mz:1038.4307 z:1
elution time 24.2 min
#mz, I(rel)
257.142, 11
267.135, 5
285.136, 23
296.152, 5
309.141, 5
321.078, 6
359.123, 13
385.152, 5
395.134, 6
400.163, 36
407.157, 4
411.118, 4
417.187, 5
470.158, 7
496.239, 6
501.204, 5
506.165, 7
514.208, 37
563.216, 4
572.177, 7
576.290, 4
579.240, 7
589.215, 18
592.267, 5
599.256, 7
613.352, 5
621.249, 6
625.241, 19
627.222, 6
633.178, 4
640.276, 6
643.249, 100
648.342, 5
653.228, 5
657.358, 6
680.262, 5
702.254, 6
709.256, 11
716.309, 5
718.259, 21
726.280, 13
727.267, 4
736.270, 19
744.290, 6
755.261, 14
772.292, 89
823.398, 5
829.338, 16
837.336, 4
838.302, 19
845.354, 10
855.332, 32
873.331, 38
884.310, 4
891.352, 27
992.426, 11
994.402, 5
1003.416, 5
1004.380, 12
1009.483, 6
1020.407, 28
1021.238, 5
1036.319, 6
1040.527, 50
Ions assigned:
m/z 257.142: a2
m/z 267.135: y2
m/z 285.136: b2
m/z 359.123: internal DNE
m/z 400.163: b3
m/z 514.208: b4
m/z 621.249: y5-18
m/z 625.241: b5-18
m/z 643.249: b5
m/z 744.290: a6
m/z 755.261: b6-17
m/z 772.292: b6
m/z 855.332: b7-18
m/z 891.352: y7
m/z 1020.407: precursor-18
Best hit: FHDNEETF [99%]
Mods: none; Calculated mass: 1037.4090 Da; Mass error: +13.9 ppm; Backbone bonds with an ion: 6 of 7; Taxon: Homo sapiens; Neutral mass: 1037.423 Da

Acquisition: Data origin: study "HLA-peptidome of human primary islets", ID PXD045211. Taxonomy: Homo sapiens. These are peptides measured without any protease digest. Instrument = timsTOF SCP.